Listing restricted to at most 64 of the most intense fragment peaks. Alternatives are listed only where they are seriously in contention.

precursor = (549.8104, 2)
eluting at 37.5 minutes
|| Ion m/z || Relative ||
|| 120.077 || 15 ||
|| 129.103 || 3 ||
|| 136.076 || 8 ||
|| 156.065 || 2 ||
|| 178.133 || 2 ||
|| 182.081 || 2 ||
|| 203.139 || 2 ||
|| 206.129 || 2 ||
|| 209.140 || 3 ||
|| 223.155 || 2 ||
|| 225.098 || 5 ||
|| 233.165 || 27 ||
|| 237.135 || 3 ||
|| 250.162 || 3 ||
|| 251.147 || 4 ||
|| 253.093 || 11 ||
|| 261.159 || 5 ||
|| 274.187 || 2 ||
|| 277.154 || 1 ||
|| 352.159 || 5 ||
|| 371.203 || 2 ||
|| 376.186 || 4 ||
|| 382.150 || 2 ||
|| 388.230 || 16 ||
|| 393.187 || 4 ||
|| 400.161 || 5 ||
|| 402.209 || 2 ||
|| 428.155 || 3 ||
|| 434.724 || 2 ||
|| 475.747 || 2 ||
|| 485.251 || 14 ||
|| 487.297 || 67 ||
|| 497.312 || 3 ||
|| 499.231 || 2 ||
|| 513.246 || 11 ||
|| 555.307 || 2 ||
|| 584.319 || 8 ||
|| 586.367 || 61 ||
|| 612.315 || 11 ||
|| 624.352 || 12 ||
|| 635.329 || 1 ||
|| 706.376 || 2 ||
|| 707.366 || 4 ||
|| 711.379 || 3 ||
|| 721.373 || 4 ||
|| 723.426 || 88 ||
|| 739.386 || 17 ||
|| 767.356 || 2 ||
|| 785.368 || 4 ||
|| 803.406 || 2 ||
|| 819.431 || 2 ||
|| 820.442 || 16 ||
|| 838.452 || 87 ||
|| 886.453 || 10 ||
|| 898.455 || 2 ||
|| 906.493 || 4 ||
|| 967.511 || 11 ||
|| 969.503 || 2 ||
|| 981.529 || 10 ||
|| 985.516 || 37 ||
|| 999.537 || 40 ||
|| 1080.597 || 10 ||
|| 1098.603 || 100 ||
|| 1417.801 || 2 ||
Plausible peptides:
- LFDHVVNRV (high, 99%)
Precursor mass error: +7.3 ppm
Backbone bonds with an ion: 8 of 8
Protein: Unconventional myosin-VI (MYO6, Q9UM54)
Location: 431-439
Assigned peaks: 274.187 -> y2 | 388.230 -> y3 | 487.297 -> y4 | 586.367 -> y5 | 723.426 -> y6 | 838.452 -> y7 | 985.516 -> y8 | 261.159 -> b2 | 376.186 -> b3 | 513.246 -> b4 | 612.315 -> b5 | 711.379 -> b6 | 981.529 -> b8 | 371.203 -> y3-NH3 | 820.442 -> y7-H2O | 967.511 -> y8-H2O | 233.165 -> a2 | 485.251 -> a4 | 584.319 -> a5 | 1098.603 -> precursor | 209.140 -> HV-CO internal | 225.098 -> DH-CO internal | 237.135 -> HV internal | 253.093 -> DH internal | 352.159 -> DHV internal | 400.161 -> FDH internal | 499.231 -> FDHV internal

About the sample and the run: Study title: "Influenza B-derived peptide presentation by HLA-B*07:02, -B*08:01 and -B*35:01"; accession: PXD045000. The sample material stems from Homo sapiens. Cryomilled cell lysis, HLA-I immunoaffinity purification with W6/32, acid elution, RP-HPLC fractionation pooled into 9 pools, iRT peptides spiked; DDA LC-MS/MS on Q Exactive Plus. Conditions of this sample: strain: C1R.B*35:01; material: B-lymphoblastoid cells; genotype: transfected with HLA-B*35:01; treatment: uninfected; extract: HLA class I peptides immunopurified with W6/32 antibody; fraction: pool 7. Undigested sample; no protease applied.